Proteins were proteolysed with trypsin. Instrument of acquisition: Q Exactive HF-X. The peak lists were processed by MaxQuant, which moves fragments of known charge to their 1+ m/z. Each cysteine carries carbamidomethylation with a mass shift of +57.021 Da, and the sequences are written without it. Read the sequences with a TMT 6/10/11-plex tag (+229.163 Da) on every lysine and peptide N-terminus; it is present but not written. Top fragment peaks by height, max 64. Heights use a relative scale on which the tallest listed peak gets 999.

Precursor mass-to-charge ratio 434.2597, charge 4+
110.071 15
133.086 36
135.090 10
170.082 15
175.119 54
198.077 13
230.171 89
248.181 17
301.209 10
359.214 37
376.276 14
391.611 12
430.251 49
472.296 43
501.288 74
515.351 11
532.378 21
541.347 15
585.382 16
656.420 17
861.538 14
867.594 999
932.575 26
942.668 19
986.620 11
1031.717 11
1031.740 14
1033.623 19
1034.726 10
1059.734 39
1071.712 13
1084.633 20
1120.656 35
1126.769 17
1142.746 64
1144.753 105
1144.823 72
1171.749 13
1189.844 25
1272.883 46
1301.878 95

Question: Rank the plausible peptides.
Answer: EAALSTALSEKR
How sure: 0.99

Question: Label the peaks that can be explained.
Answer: 230.171 (whole tag), 501.288 (b3), 175.119 (y1), 430.251 (b2), 359.214 (b1), 1120.656 (y8), 932.575 (y6), 532.378 (y2), 1033.623 (y7), 861.538 (y5), 515.351 (y2-NH3)

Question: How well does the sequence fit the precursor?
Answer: Theory gives m/z 434.2595; the error is then +0.5 ppm.

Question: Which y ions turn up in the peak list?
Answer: y1, y2, y5, y6, y7 and y8.